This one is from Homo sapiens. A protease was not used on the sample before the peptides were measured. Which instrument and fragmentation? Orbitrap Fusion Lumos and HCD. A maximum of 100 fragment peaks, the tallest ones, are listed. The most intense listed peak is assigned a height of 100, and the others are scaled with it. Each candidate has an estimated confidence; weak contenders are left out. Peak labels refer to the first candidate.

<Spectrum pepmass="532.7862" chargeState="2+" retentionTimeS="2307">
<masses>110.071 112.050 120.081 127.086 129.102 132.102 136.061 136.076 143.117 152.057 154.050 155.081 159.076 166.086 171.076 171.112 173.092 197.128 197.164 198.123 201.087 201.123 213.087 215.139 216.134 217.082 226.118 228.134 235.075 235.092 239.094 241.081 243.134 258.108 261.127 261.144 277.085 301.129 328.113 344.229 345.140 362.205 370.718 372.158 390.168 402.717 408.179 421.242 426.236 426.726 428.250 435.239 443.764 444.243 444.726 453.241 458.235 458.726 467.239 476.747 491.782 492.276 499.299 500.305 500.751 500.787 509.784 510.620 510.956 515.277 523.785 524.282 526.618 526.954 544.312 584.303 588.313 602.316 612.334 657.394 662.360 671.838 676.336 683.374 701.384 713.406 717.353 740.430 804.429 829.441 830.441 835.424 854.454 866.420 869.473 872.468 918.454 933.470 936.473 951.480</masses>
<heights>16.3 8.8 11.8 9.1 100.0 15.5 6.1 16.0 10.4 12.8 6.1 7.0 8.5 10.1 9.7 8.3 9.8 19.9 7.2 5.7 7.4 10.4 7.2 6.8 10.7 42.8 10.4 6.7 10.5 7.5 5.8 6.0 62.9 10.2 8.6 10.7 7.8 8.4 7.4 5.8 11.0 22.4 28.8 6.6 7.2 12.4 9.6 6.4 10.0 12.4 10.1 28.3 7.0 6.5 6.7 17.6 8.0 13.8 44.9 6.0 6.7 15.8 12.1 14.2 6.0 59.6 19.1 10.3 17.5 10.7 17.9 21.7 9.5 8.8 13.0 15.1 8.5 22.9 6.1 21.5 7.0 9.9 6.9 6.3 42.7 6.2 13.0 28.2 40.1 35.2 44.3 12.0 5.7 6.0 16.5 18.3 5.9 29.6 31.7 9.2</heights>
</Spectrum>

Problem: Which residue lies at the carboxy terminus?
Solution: Leucine or isoleucine [L/I].

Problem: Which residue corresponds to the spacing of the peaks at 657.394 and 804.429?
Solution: The spacing comes out at 147.035. That corresponds to methionine (M) with oxidation, residue mass 147.035.

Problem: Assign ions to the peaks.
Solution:
132.10,y(1) +I
261.14,y(2) +E
408.18,y(3) +M[Oxidation]
936.47,y(8)
216.13,b(2) +KS
344.23,b(3) +K
544.31,b(5) +AE
657.39,b(6) +L
804.43,b(7) +M[Oxidation]
402.72,b(7)^2+
933.47,b(8) +E
467.24,b(8)^2+
243.13,y(2)-H2O
390.17,y(3)-H2O
872.47,y(8)-CH4SO
918.45,y(8)-H2O
198.12,b(2)-H2O
740.43,b(7)-CH4SO
869.47,b(8)-CH4SO
458.24,b(8)-H2O^2+
458.73,b(8)-NH3^2+
500.79,p-CH4SO^2+
523.79,p-H2O^2+
524.28,p-H2O^2+ M+1

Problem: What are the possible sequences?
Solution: KSKAELM[Oxidation]EI (confidence 0.99)

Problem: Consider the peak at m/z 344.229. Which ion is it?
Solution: Ion b(3) is the peak at m/z 344.229: the first 3 residues (KSK), charge 1+.

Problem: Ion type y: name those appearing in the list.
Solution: y1, y2, y3 and y8.

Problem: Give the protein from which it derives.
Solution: Lupus La protein (SSB, P05455), residues 74 to 82.

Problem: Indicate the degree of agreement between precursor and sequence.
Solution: m/z (calc) = 532.7864; error = -0.5 ppm.